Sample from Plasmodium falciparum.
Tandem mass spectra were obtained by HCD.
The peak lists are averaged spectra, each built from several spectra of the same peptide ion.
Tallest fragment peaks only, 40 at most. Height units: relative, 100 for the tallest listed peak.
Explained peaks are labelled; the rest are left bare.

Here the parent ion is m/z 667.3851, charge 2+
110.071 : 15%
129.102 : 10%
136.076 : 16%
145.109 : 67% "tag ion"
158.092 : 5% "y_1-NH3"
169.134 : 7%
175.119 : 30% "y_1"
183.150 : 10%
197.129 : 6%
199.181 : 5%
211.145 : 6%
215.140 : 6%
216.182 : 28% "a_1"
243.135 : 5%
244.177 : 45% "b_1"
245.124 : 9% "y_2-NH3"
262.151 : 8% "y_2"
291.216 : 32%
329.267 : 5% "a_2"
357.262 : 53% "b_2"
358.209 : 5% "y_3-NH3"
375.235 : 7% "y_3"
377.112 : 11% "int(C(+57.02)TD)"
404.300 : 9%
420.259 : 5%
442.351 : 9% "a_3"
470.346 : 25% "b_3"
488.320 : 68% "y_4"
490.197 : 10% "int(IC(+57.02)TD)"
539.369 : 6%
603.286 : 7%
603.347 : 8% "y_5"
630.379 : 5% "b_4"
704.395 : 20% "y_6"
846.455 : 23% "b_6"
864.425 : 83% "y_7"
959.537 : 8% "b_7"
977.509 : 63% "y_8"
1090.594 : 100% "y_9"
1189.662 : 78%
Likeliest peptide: (+144.10)-VLIC(+57.02)TDLLSR [99%]
Formula: C55[13C]3H104N15[15N]O17S; Calculated mass: 1332.7557 Da; Share of listed intensity explained: 76%; Order taken from the database: none